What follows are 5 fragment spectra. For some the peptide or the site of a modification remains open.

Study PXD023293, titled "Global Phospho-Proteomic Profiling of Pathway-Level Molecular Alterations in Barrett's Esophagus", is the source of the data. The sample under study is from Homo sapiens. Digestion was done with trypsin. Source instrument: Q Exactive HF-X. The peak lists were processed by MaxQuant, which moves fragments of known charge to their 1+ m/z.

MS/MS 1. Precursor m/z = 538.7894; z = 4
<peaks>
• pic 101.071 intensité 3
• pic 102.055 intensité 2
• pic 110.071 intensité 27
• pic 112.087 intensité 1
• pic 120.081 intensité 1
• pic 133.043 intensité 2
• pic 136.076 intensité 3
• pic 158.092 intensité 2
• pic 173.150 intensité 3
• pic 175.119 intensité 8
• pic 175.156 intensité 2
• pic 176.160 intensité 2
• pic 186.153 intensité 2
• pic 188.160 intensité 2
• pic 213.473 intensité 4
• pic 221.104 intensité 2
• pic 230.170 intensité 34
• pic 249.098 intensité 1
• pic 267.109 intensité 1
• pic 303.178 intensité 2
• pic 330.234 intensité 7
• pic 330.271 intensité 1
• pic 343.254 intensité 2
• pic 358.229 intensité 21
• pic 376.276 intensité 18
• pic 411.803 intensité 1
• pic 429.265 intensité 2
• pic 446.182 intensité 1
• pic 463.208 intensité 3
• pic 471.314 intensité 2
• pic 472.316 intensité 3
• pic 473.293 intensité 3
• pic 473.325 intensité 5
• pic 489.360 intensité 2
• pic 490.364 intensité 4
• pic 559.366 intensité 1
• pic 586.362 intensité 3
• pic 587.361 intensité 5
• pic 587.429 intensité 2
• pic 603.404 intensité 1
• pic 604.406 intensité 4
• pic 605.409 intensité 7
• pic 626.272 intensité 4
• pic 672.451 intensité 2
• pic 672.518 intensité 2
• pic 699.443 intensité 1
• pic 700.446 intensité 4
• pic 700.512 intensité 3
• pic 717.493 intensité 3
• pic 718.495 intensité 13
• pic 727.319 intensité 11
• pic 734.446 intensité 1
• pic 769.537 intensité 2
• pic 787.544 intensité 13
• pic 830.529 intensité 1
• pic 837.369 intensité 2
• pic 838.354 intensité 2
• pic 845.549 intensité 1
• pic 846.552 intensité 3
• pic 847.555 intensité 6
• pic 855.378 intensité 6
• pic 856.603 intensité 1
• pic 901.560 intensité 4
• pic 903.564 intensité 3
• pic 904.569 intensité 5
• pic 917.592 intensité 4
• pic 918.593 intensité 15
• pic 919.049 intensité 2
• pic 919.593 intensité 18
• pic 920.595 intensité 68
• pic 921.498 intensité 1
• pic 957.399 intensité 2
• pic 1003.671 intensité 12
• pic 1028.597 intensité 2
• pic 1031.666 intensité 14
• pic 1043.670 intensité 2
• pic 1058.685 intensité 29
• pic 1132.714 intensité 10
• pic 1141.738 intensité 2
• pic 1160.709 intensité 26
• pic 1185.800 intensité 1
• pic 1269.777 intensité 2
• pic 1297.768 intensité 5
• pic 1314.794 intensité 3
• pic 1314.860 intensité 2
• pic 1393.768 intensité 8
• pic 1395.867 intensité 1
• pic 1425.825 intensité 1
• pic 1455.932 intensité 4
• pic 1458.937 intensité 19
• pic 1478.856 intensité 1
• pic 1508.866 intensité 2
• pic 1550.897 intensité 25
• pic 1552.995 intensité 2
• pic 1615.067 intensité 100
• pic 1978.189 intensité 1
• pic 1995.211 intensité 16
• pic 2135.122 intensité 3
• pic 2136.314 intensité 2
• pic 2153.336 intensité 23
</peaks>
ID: (tmt)-K(tmt)ISPFEHQTYC(cam)QR, probability 99%
Peak labels: 101.071 imm Q, 102.055 imm E, 110.071 imm H, 112.087 imm R-NH3, 120.081 imm F, 133.043 imm C(cam), 136.076 imm Y, 158.092 y1-NH3+, 175.119 y1+, 230.170 intact tag, 303.178 y2+, 446.182 y3-NH3+, 463.208 y3+, 587.429 b1+, 626.272 y4+, 672.518 a2+, 700.512 b2+, 727.319 y5+, 769.537 b3-H2O+, 787.544 b3+, 837.369 y6-H2O+, 838.354 y6-NH3+, 855.378 y6+, 1003.671 a5+, 1031.666 b5+, 1132.714 a6+, 1160.709 b6+, 1269.777 a7+, 1297.768 b7+, 1425.825 b8+, 1508.866 b9-H2O+

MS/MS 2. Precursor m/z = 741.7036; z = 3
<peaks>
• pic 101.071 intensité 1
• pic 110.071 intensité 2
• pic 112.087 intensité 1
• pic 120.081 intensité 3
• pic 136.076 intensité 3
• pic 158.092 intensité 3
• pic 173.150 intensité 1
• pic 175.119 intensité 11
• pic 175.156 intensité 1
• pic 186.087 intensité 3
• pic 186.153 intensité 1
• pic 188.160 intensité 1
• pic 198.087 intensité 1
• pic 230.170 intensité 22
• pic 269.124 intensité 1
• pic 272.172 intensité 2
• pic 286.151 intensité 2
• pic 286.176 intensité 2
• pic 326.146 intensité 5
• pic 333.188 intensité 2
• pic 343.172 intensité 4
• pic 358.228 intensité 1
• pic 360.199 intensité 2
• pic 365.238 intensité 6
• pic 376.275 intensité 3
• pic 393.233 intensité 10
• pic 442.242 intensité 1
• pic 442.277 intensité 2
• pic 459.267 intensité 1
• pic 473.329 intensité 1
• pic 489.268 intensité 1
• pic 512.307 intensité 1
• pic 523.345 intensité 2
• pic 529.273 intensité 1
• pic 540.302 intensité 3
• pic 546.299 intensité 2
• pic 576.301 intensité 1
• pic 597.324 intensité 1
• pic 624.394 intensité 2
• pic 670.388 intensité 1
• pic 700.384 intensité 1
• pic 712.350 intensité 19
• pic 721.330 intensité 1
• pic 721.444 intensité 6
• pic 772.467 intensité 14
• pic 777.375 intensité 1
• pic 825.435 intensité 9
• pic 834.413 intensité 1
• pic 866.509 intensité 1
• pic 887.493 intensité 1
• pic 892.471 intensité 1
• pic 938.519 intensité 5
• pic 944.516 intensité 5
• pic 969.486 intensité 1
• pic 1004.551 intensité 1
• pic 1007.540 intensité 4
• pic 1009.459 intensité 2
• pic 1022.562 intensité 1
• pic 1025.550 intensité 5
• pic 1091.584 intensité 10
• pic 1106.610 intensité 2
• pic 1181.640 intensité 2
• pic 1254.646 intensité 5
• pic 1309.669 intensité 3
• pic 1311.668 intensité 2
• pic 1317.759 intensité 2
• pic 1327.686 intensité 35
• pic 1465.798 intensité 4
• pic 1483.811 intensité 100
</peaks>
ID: (tmt)-QM(ox)FGNADMNTFPTFK(tmt), probability 45%; else (tmt)-QMFGNADM(ox)NTFPTFK(tmt), probability 40%
The site of the modification is ambiguous.
Peak labels under the best match: 101.071 imm Q, 120.081 imm F, 230.170 intact tag, 358.228 b1+, 376.275 y1+, 523.345 y2+, 624.394 y3+, 721.444 y4+, 1009.459 b7+, 1311.668 y9-H2O+

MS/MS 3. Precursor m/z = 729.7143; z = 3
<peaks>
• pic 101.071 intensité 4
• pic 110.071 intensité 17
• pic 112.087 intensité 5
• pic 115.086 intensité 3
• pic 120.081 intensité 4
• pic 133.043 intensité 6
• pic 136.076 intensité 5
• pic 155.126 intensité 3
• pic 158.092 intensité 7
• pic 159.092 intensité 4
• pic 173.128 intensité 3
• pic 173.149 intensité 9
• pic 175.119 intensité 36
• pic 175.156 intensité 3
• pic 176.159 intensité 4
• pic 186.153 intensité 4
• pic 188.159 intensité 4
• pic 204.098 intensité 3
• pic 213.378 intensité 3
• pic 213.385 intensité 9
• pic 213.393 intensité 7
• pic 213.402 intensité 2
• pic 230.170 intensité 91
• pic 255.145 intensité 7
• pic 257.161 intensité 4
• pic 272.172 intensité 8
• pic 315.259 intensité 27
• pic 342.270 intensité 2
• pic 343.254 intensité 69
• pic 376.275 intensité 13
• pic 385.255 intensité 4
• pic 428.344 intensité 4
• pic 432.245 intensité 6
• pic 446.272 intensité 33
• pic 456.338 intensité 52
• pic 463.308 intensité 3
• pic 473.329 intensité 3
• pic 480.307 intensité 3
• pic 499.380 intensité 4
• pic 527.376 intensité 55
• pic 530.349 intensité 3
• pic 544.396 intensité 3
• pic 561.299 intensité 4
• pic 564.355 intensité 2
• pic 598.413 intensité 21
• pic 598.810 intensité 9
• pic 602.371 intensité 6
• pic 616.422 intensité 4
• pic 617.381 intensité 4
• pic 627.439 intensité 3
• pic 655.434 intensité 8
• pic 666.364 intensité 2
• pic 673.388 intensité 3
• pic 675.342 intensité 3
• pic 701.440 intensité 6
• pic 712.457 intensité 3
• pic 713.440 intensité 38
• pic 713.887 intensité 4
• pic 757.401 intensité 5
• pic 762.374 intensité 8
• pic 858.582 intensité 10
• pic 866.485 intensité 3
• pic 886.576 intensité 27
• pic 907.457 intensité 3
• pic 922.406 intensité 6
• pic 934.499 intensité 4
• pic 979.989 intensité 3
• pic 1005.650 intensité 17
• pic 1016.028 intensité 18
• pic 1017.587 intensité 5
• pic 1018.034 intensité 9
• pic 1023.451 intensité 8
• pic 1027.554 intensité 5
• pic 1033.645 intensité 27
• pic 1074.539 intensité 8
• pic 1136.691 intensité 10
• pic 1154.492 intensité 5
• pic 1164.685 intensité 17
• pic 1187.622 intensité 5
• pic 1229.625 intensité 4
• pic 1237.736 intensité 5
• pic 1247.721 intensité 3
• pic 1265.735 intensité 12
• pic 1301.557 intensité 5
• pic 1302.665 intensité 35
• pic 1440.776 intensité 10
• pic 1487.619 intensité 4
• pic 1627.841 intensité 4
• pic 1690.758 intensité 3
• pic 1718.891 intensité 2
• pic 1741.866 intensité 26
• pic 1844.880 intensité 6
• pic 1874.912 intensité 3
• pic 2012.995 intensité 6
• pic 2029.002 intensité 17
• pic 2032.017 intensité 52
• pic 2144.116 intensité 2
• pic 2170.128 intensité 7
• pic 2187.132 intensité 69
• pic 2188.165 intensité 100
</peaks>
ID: (tmt)-IK(tmt)GEFMTC(cam)SNDATVR, probability 99%
Peak labels: 112.087 imm R-NH3, 120.081 imm F, 133.043 imm C(cam), 158.092 y1-NH3+, 175.119 y1+, 230.170 intact tag, 257.161 y2-NH3+, 315.259 a1+, 343.254 b1+, 446.272 y4+, 561.299 y5+, 675.342 y6+, 762.374 y7+, 858.582 a4+, 886.576 b4+, 922.406 y8+, 1005.650 a5+, 1023.451 y9+, 1033.645 b5+, 1136.691 a6+, 1154.492 y10+, 1164.685 b6+, 1237.736 a7+, 1247.721 b7-H2O+, 1265.735 b7+, 1301.557 y11+, 1487.619 y13+, 1741.866 b11+, 1844.880 y14+, 2187.132 precursor+

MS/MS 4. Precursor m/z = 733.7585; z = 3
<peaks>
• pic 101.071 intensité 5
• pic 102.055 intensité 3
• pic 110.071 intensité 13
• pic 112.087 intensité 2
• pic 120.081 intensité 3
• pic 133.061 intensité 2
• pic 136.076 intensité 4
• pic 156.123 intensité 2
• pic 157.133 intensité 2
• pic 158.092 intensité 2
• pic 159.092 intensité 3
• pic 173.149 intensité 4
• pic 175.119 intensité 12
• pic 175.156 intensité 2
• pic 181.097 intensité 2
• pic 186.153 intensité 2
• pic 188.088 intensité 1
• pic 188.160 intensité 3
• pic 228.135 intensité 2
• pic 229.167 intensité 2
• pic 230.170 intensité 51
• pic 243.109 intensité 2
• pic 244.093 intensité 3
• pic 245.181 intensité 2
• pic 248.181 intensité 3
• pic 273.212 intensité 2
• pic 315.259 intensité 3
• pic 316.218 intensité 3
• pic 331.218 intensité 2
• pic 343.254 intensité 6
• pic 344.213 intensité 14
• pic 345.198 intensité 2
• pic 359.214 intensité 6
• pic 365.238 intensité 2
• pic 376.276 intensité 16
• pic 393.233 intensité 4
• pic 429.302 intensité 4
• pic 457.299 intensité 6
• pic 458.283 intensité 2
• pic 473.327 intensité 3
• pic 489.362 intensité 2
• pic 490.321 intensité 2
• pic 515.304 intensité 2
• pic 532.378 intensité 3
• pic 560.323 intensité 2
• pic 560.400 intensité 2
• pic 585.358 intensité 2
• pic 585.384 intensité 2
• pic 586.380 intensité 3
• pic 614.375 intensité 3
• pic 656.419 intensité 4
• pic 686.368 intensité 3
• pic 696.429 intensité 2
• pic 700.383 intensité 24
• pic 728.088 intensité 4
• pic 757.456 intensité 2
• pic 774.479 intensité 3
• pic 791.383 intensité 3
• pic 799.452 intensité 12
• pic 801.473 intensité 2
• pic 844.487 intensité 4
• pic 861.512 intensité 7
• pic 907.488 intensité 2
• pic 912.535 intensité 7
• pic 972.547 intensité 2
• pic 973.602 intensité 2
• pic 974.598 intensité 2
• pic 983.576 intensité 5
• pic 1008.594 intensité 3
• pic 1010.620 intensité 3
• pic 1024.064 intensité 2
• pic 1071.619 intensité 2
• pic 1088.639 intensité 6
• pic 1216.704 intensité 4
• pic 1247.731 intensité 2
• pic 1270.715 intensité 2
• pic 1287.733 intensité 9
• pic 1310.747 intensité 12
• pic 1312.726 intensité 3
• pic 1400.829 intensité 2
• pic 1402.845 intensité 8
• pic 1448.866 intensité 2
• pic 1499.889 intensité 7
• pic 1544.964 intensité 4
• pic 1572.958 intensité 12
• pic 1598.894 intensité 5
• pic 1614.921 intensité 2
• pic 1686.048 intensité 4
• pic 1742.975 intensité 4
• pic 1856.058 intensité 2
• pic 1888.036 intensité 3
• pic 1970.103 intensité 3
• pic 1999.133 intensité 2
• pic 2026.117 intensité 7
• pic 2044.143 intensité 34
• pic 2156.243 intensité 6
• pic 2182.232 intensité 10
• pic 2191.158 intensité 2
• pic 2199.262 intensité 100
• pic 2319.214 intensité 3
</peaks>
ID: (tmt)-NIQDVLAQNLSGGQK(tmt)R, probability 99%
Peak labels: 101.071 imm Q, 112.087 imm R-NH3, 158.092 y1-NH3+, 175.119 y1+, 230.170 intact tag, 243.109 internal-GGQ, 316.218 a1+, 344.213 b1+, 429.302 a2+, 457.299 b2+, 532.378 y2+, 585.358 b3+, 700.383 b4+, 728.088 precursor-NH3+++, 757.456 y5-NH3+, 774.479 y5+, 799.452 b5+, 844.487 y6-NH3+, 861.512 y6+, 912.535 b6+, 974.598 y7+, 983.576 b7+, 1071.619 y8-NH3+, 1088.639 y8+, 1216.704 y9+, 1270.715 y10-NH3+, 1287.733 y10+, 1400.829 y11+, 1499.889 y12+, 1614.921 y13+, 1742.975 y14+, 1856.058 y15+, 2199.262 precursor+

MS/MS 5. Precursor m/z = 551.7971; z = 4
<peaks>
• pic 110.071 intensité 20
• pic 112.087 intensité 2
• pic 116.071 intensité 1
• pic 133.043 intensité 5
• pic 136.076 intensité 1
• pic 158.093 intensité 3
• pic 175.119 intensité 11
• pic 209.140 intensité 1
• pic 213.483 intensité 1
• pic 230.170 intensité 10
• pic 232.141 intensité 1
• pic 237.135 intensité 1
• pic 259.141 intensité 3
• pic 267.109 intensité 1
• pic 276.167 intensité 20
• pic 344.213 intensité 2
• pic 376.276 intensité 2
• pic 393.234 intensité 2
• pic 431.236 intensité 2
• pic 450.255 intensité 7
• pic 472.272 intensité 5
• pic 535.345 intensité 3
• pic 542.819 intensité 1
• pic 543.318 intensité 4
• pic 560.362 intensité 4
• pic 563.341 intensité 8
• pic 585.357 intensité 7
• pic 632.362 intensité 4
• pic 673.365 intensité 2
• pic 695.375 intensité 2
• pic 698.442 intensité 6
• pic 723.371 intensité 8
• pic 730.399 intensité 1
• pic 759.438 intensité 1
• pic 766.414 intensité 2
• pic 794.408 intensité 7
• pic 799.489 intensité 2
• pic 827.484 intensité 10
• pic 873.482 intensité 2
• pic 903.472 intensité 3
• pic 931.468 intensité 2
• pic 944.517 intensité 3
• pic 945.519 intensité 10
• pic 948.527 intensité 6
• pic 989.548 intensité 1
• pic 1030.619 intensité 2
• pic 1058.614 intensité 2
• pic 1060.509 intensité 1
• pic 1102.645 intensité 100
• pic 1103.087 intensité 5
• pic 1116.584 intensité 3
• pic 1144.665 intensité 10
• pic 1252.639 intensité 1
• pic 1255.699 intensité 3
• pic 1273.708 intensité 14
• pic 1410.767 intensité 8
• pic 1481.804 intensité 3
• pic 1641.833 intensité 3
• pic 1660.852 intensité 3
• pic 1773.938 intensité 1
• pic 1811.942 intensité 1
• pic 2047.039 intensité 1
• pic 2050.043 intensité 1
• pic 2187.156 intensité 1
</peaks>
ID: (tmt)-YGIC(cam)AHENK(tmt)ELANAR, probability 99%
Peak labels: 110.071 imm H, 112.087 imm R-NH3, 133.043 imm C(cam), 136.076 imm Y, 158.093 y1-NH3+, 175.119 y1+, 230.170 intact tag, 344.213 y7+++, 393.234 b1+, 431.236 y4+, 450.255 b2+, 535.345 a3+, 563.341 b3+, 673.365 y6+, 695.375 a4+, 723.371 b4+, 730.399 internal-ENK(tmt)E, 766.414 b9++, 794.408 b5+, 903.472 a6+, 931.468 b6+, 1030.619 y7+, 1060.509 b7+, 1144.665 y8+, 1255.699 y9-H2O+, 1273.708 y9+, 1410.767 y10+, 1481.804 y11+, 1641.833 y12+, 1660.852 b10+, 1773.938 b11+, 1811.942 y14+